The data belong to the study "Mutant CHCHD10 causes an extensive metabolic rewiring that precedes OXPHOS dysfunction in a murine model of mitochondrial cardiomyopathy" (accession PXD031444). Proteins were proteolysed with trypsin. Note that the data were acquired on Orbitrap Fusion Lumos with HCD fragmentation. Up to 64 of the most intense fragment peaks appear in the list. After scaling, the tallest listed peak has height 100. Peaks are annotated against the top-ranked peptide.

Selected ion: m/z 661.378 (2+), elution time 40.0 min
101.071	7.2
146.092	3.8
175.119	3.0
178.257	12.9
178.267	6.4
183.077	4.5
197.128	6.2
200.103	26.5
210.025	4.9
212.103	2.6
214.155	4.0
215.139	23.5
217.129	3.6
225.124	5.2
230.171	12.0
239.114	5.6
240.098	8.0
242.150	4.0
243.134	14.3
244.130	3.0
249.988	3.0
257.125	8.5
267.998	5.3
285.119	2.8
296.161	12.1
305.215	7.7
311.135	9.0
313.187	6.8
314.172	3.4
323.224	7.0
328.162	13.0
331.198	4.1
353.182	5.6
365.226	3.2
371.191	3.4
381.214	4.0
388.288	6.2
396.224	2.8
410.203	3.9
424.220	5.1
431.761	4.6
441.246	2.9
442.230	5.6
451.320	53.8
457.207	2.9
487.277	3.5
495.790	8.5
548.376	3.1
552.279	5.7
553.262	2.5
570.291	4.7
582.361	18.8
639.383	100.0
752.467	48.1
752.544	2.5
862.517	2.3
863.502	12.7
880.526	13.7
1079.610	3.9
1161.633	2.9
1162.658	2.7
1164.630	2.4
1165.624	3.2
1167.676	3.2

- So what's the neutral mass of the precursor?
  Applying (m/z − 1.00728) × 2 yields 1320.741 Da.

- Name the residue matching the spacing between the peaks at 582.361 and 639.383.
  The peaks are 57.022 apart, matching glycine (G) with residue mass 57.021.

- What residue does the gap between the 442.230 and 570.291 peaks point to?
  The difference is 128.061, which corresponds to glutamine (Q), residue mass 128.059.

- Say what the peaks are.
  451.32 y1 | 582.36 y2 | 639.38 y3 | 752.47 y4 | 880.53 y5 | 243.13 b2 | 314.17 b3 | 442.23 b4 | 570.29 b5 | 863.50 y5-NH3 | 225.12 b2-H2O | 296.16 b3-H2O | 424.22 b4-H2O | 552.28 b5-H2O | 553.26 b5-NH3 | 215.14 a2 | 200.10 internal AQ | 214.16 internal QL-CO | 242.15 internal QL | 257.13 internal QQ | 313.19 internal IAQ | 328.16 internal AQQ | 441.25 internal IAQQ | 101.07 imm Q | 305.22 intact tag

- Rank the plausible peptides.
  {"EIAQQLGMK(+304.21)": "99%"}